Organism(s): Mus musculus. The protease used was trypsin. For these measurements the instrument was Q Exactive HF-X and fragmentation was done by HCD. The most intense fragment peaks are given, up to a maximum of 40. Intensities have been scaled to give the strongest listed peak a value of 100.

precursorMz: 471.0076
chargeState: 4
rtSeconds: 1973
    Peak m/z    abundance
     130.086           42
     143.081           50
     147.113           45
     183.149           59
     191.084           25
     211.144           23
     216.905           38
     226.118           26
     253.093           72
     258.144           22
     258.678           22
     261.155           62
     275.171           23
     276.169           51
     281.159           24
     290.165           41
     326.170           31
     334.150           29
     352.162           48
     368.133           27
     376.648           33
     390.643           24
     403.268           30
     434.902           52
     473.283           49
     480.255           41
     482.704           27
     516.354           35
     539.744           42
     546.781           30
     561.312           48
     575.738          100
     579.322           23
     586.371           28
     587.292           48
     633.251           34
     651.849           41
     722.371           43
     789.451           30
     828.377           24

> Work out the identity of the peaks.
147.113 -> y1 +K | 275.171 -> y2 +Q | 403.268 -> y3 +K | 516.354 -> y4 +L | 258.678 -> y4++ | 651.849 -> y12++ | 434.902 -> y12+++ | 253.093 -> b2 +HD | 352.162 -> b3 +V | 480.255 -> b4 +K | 579.322 -> b5 +V | 290.165 -> b5++ | 789.451 -> b7 +PL | 546.781 -> b10++ +DST | 130.086 -> y1-NH3 | 258.144 -> y2-NH3 | 334.150 -> b3-H2O | 561.312 -> b5-H2O | 281.159 -> b5-H2O++ | 183.149 -> int. PL-CO | 211.144 -> int. PL | 326.170 -> int. PLD

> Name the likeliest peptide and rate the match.
HDVKVPLDSTGSELKQK, firm

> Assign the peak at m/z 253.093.
m/z 253.093: b2, the first 2 residues (HD), charge 1+.

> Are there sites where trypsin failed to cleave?
2, C-terminal to K4 and K15.

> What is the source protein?
Ubiquitin domain-containing protein UBFD1 (Ubfd1, Q78JW9), residues 156 to 172.